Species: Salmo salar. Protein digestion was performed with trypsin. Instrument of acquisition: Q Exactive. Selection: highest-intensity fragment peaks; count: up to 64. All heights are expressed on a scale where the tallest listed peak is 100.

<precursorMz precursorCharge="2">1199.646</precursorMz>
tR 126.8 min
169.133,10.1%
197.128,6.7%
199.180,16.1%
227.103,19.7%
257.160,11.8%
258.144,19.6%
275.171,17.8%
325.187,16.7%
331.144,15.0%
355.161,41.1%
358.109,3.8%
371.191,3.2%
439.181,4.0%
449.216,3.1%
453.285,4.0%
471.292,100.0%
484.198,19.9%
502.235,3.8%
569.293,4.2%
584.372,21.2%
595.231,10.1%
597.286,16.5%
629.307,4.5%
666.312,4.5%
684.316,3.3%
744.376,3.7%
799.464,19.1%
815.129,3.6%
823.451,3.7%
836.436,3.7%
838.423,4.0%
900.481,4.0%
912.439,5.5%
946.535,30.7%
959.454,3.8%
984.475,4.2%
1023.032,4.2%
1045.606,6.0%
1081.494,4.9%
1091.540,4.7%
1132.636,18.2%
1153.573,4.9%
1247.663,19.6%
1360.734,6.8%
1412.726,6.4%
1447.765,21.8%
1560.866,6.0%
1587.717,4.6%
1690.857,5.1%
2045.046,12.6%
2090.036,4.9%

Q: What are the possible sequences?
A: LLQPEQELSLDSVFSQLPVQK
Probability: 99%
Other possibilities: -

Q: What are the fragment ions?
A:
275.17 y2
471.29 y4
584.37 y5
799.46 y7
946.54 y8
1045.61 y9
1132.64 y10
1247.66 y11
1360.73 y12
1447.77 y13
1560.87 y14
838.42 b7
257.16 y2-H2O
258.14 y2-NH3
453.29 y4-H2O
836.44 y15-H2O++
900.48 y16-H2O++
199.18 a2
169.13 internal-PV-CO
197.13 internal-PV
227.10 internal-PE
325.19 internal-PVQ
355.16 internal-QPE
371.19 internal-QEL
597.29 internal-PEQEL
684.32 internal-PEQELS

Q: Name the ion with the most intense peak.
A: m/z: 471.292 | Ion: y4 | Description: the last 4 residues (PVQK), charge 1+

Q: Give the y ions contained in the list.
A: y2, y4, y5, y7, y8, y9, y10, y11, y12, y13 and y14.

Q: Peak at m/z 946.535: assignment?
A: That peak, m/z 946.535, is y8: the last 8 residues (FSQLPVQK), charge 1+.